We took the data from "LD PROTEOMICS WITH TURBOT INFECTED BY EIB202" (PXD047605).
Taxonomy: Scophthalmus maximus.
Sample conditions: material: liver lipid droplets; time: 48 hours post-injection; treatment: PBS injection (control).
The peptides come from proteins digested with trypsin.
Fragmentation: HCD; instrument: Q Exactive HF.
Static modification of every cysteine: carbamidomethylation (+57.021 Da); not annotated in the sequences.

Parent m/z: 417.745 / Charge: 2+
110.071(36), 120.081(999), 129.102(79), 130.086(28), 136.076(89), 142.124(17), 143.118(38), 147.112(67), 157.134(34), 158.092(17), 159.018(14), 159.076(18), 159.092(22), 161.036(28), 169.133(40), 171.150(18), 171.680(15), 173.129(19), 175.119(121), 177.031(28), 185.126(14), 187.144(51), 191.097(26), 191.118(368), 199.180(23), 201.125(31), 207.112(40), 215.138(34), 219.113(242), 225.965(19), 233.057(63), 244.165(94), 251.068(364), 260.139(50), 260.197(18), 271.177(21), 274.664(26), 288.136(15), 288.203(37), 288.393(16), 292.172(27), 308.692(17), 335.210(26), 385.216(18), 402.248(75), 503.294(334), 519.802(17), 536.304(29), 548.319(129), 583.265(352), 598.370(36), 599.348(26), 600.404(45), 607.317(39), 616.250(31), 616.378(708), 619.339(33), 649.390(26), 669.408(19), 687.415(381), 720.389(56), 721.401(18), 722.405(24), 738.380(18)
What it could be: {"FALTNLR": "99%"}
Modifications: none | Calculated monoisotopic mass: 833.4759 Da | Explained intensity: 61% | Cleavages seen: 6 of 6 | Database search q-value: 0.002 | Measured neutral mass: 833.475 Da | Order not fixed by the main ion series: none
Ions assigned:
120.081 → Imm-F
158.092 → y1-NH3
175.119 → y1
187.144 → int LT-CO
191.118 → a2
215.138 → int LT
219.113 → b2
271.177 → y2-NH3
288.203 → y2
308.692 → y5^2
335.210 → y6-H2O^2
385.216 → y3-NH3
402.248 → y3
503.294 → y4
598.370 → y5-H2O
599.348 → y5-NH3
616.378 → y5
669.408 → y6-H2O
687.415 → y6